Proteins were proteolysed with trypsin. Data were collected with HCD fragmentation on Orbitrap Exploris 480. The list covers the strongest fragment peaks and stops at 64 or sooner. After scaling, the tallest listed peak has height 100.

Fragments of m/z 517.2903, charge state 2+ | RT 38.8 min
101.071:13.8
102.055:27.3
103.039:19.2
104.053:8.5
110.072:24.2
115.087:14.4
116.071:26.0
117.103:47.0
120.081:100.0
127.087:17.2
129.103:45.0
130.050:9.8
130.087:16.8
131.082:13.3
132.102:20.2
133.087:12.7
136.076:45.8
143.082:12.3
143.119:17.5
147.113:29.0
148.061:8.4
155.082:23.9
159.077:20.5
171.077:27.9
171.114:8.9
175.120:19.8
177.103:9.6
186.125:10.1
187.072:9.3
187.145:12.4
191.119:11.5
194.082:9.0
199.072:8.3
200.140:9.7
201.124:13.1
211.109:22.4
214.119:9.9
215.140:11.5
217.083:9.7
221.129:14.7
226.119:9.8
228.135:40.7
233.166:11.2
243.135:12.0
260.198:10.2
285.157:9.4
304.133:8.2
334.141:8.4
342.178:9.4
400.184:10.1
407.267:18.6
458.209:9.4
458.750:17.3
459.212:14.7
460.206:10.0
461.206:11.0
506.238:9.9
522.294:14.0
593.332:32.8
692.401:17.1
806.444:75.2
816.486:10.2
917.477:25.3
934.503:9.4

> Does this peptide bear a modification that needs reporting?
No, nothing to report.

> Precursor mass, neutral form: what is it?
1032.566 Da, where the mass equals 2 times (m/z − 1.00728).

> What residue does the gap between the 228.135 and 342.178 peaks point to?
Delta = 114.043; match: asparagine (N) (residue mass 114.043).

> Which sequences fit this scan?
VQNVADFLK (confidence 99%)

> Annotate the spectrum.
imm Q (101.071), imm F (120.081), y1-18 (129.103), y1-17 (130.087), y1 (147.113), a2 (200.140), b2-17 (211.109), b2 (228.135), y2 (260.198), NVA internal (285.157), ADF internal (334.141), b3 (342.178), NVAD internal (400.184), y3 (407.267), y8-18^2 (458.750), y4 (522.294), y5 (593.332), y6 (692.401), y7 (806.444), y8-17 (917.477), y8 (934.503)